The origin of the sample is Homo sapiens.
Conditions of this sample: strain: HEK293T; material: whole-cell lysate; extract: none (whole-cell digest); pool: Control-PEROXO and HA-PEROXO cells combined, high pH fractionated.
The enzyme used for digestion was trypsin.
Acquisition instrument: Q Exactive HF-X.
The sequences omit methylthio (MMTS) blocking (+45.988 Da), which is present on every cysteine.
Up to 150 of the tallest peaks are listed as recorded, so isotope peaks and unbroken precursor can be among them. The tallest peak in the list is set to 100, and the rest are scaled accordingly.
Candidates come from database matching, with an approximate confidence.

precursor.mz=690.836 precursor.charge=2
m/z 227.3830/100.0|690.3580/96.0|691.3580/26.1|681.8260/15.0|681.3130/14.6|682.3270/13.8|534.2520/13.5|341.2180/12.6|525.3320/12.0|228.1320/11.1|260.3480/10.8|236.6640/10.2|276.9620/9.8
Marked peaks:
228.13,b2
534.25,y4
681.31,y5
681.83,precursor-H2O++
682.33,precursor-H2O++ iso1
Call: QVETELFPCLR
Assignment confidence: 0.90
Theoretical neutral mass: 1379.6577 Da; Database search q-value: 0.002